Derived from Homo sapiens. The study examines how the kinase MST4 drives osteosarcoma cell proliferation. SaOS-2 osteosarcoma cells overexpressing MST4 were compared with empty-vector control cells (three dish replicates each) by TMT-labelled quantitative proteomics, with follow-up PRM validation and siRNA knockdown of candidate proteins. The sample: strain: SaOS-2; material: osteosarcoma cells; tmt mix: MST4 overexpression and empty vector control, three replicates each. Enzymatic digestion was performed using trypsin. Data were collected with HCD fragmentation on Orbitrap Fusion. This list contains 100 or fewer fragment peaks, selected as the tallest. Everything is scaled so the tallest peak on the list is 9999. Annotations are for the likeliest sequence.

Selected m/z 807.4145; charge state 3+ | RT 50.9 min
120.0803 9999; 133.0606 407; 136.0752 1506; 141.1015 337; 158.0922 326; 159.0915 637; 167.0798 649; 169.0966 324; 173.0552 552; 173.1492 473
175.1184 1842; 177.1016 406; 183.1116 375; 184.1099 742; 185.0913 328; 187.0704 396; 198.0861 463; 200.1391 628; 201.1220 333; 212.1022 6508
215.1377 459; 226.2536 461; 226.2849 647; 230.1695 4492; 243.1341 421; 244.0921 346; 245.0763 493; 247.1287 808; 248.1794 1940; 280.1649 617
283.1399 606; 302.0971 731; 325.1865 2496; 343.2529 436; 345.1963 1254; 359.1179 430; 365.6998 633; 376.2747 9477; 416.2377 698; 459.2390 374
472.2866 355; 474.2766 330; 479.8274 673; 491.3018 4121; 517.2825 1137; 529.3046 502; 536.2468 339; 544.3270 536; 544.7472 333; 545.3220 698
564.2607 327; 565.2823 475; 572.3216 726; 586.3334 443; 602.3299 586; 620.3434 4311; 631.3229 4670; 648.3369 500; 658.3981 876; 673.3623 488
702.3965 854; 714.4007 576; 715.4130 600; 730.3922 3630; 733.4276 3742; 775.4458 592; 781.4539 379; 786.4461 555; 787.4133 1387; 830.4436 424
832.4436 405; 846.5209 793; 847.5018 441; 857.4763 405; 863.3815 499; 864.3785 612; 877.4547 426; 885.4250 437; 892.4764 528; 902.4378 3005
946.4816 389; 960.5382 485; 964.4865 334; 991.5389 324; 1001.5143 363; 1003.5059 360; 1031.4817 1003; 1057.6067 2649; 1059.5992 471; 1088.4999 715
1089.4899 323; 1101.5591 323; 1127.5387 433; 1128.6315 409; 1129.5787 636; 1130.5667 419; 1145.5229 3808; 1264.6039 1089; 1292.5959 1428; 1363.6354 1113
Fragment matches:
mz,ion
376.2747,y1 +K(tmt)
491.3018,y2 +N(deam)
620.3434,y3 +E
733.4276,y4 +L
1057.6067,y7 +PNI
529.3046,y7++
345.1963,b1 +(tmt)-D
416.2377,b2 +A
517.2825,b3 +T
631.3229,b4 +N
730.3922,b5 +V
787.4133,b6 +G
902.4378,b7 +D
1031.4817,b8 +E
1088.4999,b9 +G
1145.5229,b10 +G
1292.5959,b11 +F
1363.6354,b12 +A
474.2766,y2-NH3
602.3299,y3-H2O
715.4130,y4-H2O
702.3965,a5
1264.6039,a11
141.1015,internal AP-CO
169.0966,internal AP
173.0552,internal GD
187.0704,internal EG
212.1022,internal PN
215.1377,internal LE-CO
243.1341,internal LE
244.0921,internal EGG
245.0763,internal DE
283.1399,internal APN
302.0971,internal GDE
325.1865,internal PNI
359.1179,internal GDEG
120.0803,imm. F
230.1695,cleaved tag
Possible identities: {"(tmt)-DATNVGDEGGFAPNILEN(deam)K(tmt)": "near certain, 99%"}
PTMs: a TMT 6/10/11-plex tag on the N-terminus, deamidation on N18 and a TMT 6/10/11-plex tag on K19; Chemical formula: C99[13C]8H168N24[15N]2O37; Theoretical neutral mass: 2419.2273 Da; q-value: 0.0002; From protein: Alpha-enolase (ENO1, P06733); Protein's organism: Homo sapiens; Measured neutral mass: 2419.222 Da; Order taken from the database: P13-I15